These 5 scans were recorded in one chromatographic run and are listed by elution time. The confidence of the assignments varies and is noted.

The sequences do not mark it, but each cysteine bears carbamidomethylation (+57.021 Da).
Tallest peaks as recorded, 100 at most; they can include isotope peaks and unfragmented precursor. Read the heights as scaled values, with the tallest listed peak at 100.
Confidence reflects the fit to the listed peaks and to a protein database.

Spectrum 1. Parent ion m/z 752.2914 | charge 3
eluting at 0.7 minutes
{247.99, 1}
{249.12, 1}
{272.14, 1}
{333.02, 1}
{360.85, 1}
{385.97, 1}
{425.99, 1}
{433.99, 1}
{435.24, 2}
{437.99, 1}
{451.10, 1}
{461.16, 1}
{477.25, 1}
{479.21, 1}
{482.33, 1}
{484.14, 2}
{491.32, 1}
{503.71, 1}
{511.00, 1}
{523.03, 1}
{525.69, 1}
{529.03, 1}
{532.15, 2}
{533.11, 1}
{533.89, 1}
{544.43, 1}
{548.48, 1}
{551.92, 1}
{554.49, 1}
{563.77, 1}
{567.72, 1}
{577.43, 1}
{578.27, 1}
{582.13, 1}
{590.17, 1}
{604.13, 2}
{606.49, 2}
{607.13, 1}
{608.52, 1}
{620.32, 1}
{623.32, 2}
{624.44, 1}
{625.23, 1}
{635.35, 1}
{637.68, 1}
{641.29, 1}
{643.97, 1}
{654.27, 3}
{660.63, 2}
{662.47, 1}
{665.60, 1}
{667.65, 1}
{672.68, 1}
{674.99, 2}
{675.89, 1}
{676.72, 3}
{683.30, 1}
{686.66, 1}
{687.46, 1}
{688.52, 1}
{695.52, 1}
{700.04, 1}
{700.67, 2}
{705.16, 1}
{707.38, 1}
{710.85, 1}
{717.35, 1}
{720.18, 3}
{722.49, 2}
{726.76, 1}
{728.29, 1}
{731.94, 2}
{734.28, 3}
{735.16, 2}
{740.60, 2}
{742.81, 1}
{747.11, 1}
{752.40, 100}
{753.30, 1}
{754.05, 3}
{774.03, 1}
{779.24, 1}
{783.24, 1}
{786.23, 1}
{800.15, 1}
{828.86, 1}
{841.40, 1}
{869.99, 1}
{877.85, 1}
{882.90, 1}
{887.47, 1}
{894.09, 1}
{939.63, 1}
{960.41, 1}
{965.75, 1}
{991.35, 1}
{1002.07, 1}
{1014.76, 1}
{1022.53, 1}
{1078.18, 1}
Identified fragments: no assignments
Interpretation: no confident match

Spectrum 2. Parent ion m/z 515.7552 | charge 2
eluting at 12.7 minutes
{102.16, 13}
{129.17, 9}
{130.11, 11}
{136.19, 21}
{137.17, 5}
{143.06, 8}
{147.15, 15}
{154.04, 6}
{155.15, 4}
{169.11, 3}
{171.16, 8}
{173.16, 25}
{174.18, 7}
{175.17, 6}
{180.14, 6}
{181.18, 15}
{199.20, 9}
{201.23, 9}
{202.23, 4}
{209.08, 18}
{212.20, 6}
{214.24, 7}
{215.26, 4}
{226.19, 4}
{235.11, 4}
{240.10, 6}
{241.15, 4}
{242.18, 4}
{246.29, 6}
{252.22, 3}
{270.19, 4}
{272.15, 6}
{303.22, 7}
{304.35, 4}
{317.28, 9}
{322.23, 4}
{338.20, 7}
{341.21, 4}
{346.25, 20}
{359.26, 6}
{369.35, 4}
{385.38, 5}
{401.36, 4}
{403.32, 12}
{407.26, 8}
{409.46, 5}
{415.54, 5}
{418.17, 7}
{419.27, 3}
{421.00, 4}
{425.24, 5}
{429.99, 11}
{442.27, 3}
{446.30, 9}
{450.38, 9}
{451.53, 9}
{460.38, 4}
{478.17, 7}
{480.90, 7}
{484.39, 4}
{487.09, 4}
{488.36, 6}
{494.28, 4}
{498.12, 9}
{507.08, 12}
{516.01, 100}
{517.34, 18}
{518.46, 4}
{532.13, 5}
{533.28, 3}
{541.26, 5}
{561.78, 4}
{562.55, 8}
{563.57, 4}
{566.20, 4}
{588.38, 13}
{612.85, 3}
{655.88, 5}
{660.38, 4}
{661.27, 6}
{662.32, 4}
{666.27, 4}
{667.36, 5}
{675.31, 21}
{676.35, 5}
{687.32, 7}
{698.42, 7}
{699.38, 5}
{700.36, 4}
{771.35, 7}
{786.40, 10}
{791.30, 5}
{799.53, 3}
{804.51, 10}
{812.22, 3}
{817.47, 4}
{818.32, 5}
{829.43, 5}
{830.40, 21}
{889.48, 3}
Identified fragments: no assignments
Interpretation: none found

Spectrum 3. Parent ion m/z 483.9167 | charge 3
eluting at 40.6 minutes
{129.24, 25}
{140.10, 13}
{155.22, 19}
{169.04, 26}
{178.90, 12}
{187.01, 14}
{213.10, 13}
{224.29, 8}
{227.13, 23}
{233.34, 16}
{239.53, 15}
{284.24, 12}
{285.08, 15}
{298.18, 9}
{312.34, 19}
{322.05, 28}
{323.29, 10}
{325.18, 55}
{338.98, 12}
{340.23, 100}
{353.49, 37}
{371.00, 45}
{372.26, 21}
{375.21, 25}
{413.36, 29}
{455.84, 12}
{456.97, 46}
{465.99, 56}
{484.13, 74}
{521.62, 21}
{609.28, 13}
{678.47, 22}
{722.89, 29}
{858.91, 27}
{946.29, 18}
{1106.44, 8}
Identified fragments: no assignments
Interpretation: none found

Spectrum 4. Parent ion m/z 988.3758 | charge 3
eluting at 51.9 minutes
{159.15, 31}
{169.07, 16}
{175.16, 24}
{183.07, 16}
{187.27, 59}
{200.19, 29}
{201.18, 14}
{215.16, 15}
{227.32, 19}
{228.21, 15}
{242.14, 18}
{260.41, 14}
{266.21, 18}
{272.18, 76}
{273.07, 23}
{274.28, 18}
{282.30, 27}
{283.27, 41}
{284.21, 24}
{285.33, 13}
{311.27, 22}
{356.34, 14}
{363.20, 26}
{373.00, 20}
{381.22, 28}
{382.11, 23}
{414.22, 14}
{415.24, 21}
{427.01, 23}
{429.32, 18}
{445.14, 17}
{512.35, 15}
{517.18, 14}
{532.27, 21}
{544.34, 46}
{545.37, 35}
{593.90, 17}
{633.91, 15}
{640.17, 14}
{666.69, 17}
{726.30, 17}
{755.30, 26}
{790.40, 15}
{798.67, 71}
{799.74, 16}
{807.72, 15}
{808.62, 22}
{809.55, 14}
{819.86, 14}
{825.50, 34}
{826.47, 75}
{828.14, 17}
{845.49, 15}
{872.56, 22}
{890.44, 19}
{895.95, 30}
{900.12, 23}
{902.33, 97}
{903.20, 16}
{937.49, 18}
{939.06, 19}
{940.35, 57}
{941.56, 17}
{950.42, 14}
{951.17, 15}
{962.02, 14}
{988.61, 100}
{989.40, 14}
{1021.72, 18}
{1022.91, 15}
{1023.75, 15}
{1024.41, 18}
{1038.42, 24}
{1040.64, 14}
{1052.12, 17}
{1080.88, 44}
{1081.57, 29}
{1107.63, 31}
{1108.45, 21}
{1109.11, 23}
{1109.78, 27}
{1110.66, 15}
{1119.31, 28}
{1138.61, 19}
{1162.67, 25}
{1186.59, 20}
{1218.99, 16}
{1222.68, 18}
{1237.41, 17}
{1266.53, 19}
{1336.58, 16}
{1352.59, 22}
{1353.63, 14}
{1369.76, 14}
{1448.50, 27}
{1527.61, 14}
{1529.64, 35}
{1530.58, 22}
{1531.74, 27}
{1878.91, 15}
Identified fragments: no assignments
Interpretation: none found

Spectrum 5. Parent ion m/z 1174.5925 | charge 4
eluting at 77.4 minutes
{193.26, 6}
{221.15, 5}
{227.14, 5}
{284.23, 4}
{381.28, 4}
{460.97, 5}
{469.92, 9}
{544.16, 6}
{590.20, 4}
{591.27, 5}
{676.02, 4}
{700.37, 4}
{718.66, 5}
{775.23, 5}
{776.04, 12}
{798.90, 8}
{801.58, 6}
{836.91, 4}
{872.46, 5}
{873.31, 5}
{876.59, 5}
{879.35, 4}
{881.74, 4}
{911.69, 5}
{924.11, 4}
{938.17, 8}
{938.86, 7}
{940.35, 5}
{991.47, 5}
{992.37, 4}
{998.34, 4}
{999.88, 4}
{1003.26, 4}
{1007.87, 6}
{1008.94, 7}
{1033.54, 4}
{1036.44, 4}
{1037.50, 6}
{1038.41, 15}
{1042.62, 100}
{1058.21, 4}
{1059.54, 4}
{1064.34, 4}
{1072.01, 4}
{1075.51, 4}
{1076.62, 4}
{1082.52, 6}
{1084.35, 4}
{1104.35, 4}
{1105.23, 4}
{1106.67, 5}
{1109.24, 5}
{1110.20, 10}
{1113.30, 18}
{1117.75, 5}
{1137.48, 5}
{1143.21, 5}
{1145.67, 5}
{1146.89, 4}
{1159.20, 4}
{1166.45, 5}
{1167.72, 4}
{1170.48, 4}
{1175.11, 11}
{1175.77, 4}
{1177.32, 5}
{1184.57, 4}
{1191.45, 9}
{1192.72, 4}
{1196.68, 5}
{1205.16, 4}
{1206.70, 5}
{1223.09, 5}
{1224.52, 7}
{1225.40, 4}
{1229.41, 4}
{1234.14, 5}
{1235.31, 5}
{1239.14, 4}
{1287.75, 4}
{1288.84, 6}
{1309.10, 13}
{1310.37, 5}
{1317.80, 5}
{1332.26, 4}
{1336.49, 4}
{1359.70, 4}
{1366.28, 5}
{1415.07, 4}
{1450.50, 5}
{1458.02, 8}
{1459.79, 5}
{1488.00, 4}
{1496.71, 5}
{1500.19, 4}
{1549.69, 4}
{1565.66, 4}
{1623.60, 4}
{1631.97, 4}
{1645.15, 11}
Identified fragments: no assignments
Interpretation: unidentified

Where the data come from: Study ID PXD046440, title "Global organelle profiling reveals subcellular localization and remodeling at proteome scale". The study's record names Homo sapiens and Human coronavirus OC43. Experimental condition: strain: HEK293; material: cells. Peptides were generated by digestion with trypsin. Instrument = Orbitrap Fusion Lumos; fragmentation = HCD. Fragment tolerance: 0.5 m/z.